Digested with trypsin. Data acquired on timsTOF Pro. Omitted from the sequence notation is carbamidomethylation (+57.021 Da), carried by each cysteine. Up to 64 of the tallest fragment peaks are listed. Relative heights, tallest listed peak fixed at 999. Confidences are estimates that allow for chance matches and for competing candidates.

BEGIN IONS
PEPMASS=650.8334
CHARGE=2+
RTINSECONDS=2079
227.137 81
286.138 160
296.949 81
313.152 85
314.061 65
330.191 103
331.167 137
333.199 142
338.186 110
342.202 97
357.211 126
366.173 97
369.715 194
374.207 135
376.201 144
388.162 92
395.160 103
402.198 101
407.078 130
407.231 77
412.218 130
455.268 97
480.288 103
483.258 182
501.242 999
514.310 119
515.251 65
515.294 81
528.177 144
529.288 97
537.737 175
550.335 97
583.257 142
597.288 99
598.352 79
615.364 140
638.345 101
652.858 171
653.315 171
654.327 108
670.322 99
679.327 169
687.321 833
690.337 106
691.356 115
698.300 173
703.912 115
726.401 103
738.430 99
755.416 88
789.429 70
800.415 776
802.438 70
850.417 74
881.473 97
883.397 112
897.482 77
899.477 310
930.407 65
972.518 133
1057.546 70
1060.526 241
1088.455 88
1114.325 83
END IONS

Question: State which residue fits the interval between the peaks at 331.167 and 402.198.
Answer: The residue matching the gap of 71.031 is alanine (A), residue mass 71.037.

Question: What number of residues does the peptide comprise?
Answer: The peptide has 13 residues.

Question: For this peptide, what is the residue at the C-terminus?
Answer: That is arginine (R).

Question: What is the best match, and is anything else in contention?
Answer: TAASAVLWPGDGR
Match confidence: 0.99

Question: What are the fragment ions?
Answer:
  501.242 y5
  687.321 y6
  899.477 y8
  483.258 b6-H2O
  331.167 b4
  402.198 b5
  881.473 y8-H2O
  313.152 b4-H2O
  897.482 b9
  1057.546 y10